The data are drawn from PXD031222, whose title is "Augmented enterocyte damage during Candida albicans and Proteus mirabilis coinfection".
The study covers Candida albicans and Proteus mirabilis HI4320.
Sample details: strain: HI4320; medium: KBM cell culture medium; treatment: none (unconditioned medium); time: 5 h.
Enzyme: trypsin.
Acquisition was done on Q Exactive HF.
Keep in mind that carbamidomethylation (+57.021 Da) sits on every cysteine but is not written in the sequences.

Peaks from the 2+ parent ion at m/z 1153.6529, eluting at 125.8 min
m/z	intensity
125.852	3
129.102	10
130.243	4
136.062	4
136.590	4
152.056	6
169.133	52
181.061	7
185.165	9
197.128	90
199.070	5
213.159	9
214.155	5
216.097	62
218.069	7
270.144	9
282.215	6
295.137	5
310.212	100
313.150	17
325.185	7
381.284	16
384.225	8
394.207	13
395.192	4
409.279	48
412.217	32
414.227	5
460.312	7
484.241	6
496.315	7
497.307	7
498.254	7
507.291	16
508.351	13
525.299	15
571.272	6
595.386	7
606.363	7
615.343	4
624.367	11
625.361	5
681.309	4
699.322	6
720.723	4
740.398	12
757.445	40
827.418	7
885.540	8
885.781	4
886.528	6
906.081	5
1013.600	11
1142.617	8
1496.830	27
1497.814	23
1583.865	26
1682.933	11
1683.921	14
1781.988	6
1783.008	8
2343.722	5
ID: SQPVIVVSPSGIEGAKPAESLIK, probability 99%
PTMs: none | Error: +0.8 ppm | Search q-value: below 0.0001 | Protein match: Rhodanese-like protein (PMI3182, B4F138) | Measured neutral mass: 2305.291 Da
Ion assignments: 129.102 (y1-H2O+), 199.070 (b2-NH3+), 216.097 (b2+), 295.137 (b3-H2O+), 310.212 (internal-PVI), 313.150 (b3+), 325.185 (internal-QPV), 384.225 (a4+), 394.207 (b4-H2O+), 395.192 (b4-NH3+), 409.279 (internal-PVIV), 412.217 (b4+), 460.312 (y4+), 484.241 (internal-PSGIE), 497.307 (a5+), 498.254 (internal-PAESL), 507.291 (b5-H2O+), 508.351 (internal-PVIVV), 525.299 (b5+), 606.363 (b6-H2O+), 624.367 (b6+), 740.398 (y15-NH3++), 757.445 (y7+), 885.540 (y8+), 1013.600 (y10+), 1496.830 (y15+), 1583.865 (y16+), 1682.933 (y17+), 1781.988 (y18+)